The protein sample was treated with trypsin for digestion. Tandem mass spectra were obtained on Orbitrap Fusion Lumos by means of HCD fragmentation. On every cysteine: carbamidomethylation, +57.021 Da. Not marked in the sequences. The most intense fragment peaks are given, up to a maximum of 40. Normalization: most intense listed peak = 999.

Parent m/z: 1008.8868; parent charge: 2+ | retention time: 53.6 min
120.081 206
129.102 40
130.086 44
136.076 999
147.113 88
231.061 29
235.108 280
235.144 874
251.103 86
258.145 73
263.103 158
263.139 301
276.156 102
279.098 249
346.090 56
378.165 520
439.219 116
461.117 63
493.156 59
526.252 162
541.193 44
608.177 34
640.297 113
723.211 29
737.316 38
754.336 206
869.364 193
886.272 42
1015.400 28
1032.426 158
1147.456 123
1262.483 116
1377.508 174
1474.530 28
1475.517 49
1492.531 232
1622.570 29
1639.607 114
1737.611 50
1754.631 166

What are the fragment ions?
y1 at 147.11, y2 at 276.16, y3 at 439.22, y4 at 526.25, y5 at 640.30, y6 at 754.34, y7 at 869.36, y8 at 1032.43, y9 at 1147.46, y10 at 1262.48, y11 at 1377.51, y12 at 1492.53, y13 at 1639.61, y14 at 1754.63, b2 at 263.14, b3 at 378.17, y1-H2O at 129.10, y1-NH3 at 130.09, y2-H2O at 258.15, y6-NH3 at 737.32, y8-NH3 at 1015.40, y12-H2O at 1474.53, y12-NH3 at 1475.52, y13-NH3 at 1622.57, y14-NH3 at 1737.61, a2 at 235.14, internal DD at 231.06, internal DF-CO at 235.11, internal SY at 251.10, internal DF at 263.10, internal YD at 279.10, internal DDD at 346.09, internal DDDD at 461.12, internal DFDD at 493.16, internal YDFD at 541.19, imm F at 120.08, imm Y at 136.08

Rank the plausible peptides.
* VYDFDDDDYDNNSYEK | 0.99